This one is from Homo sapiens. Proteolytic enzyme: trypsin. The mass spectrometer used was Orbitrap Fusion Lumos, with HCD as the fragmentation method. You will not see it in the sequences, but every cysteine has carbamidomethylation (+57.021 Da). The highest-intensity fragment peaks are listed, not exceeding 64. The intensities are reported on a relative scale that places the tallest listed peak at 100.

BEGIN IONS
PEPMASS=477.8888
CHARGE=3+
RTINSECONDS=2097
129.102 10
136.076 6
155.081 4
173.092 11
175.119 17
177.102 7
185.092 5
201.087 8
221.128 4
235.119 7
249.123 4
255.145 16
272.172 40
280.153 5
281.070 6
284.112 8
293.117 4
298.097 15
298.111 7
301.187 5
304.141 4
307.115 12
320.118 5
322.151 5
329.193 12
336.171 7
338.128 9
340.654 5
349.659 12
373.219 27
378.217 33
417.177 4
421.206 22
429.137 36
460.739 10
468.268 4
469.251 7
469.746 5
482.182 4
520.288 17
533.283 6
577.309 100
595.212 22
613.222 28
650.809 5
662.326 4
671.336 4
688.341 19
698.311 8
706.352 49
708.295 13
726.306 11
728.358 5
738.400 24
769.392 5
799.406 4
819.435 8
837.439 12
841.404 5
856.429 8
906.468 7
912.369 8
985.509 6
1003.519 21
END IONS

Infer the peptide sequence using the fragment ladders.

Precursor m/z 477.8888, charge 3+, neutral mass 1430.645 Da.

From a start of water plus a proton (19.018), the y ions read from the C-terminal end:
y1 175.119: +156.101 = R
y2 272.172: +97.053 = P
y3 373.219: +101.047 = T
y4 520.288: +147.069 = F
y5 577.309: +57.021 = G
y6 706.352: +129.043 = E
y7 819.435: +113.083 = L/I
y8 906.468: +87.033 = S
y9 1003.519: +97.051 = P
Intact peptide (MH+) less the final y ion: 428.13 = a gap, not read here

Starting from a proton (1.007), the b series reads from the N-terminus:
b ion 429.137: +428.130 = a gap, not read here
b ion 613.222: +184.085 = tentatively P + S, order unknown
b ion 726.306: +113.084 = L/I
b ion 912.369: +186.063 = tentatively W, or A + D, or E + G, order unknown

Result: (428.130 Da)PSLEGFTPR, incomplete where a mass is shown. Leu and Ile weigh the same, so both are written L.

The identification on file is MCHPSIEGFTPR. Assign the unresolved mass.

MC[Carbamidomethyl]H accounts for the 428.130 gap (calc. 428.130).
Peptide mass: 1430.643 Da (calculated).

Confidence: confident, 99%
Peak identities: 577.309: y5, 706.352: y6, 272.172: y2, 429.137: b3, 613.222: b5, 373.219: y3, 595.212: b5-H2O, 1003.519: y9, 688.341: y6-H2O, 175.119: y1, 520.288: y4, 255.145: y2-NH3, 298.097: CH internal, 708.295: b6-H2O, 307.115: b5++, 726.306: b6, 819.435: y7, 912.369: b8, 698.311: a6, 906.468: y8, 298.111: b5-H2O++, 235.119: HP internal, 985.509: y9-H2O, 185.092: PS internal, 280.153: y5-H2O++, 650.809: y11++, 322.151: HPS internal, 304.141: HPS-H2O internal, 482.182: CHPS internal, 249.123: FT internal, 221.128: FT-CO internal